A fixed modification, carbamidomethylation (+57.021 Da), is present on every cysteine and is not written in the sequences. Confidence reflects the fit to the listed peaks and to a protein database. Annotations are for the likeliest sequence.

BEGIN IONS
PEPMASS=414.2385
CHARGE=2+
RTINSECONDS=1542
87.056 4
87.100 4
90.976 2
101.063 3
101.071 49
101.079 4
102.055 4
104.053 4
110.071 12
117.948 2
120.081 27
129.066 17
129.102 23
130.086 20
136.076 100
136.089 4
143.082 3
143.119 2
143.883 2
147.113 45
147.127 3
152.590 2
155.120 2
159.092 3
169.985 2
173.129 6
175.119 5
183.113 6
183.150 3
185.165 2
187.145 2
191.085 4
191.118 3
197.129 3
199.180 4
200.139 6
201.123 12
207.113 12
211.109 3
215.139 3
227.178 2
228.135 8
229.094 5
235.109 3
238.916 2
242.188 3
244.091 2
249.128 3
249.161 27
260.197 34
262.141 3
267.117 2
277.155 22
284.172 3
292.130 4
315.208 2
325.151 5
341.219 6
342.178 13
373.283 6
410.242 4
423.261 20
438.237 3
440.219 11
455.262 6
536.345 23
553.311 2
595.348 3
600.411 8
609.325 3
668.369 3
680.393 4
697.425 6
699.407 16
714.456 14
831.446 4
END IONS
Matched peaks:
147.11  y1+ +K
260.20  y2+ +L
423.26  y3+ +Y
536.35  y4+ +L
699.41  y5+ +Y
129.07  b2+ +GA
292.13  b3+ +Y
129.10  y1-H2O+
130.09  y1-NH3+
242.19  y2-H2O+
101.07  a2+
207.11  internal AY-CO
235.11  internal AY
249.16  internal YL-CO
277.16  internal YL
440.22  internal YLY
136.08  Y immonium
Likeliest peptide: GAYLYLK (confidence 0.95)
PTMs: none; Monoisotopic mass: 826.4589 Da; Mass error: +4.3 ppm; Matched intensity: 61%; Cleavages seen: 5 of 6; Observed mass: 826.462 Da; Order taken from the database: G1-A2

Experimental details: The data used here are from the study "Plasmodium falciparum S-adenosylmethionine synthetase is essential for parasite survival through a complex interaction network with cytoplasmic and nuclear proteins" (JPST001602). The sample: organism: Plasmodium falciparum; strain: NF54; extract: streptavidin pull-down of biotinylated proteins; method: nanoLC-MS/MS Orbitrap Exploris 480 DDA positive mode. Protease for the digest: trypsin. Note that fragmentation was by HCD.